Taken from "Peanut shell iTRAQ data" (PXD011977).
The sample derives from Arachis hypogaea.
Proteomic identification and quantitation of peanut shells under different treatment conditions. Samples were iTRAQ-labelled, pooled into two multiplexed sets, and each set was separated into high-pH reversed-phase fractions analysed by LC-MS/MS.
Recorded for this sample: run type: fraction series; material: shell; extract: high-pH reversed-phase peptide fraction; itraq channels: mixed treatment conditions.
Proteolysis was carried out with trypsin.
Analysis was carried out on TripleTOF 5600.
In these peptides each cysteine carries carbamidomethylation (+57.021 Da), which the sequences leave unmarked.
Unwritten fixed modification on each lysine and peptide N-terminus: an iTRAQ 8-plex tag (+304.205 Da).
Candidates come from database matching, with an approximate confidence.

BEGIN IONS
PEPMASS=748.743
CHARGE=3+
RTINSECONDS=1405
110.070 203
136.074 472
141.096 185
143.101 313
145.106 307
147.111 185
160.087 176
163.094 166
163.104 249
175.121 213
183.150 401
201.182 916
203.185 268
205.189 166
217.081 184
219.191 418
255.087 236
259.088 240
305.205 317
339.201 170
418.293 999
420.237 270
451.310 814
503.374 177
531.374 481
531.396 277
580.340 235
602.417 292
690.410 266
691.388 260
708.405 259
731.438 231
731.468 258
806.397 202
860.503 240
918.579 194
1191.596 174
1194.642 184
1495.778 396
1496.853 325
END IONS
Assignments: 136.074 is imm. Y; 339.201 is PIQ internal; 418.293 is b1; 451.310 is y1; 503.374 is a2; 531.374 is b2; 602.417 is b3; 690.410 is y3-H2O; 691.388 is y3-NH3; 708.405 is y3; 731.468 is b4; 860.503 is b5; 1495.778 is y10-H2O
Best match: LIAEESYDTPIQEK
Probability correct: 99%
Modifications: only the fixed ones | Monoisotopic mass: 2243.2147 Da | Protein: Protein SGT1 homolog (Ahy_B05g073887, A0A444YXB6) | Species: Arachis hypogaea | Order not shown by the fragments: S6-I11, Q12-E13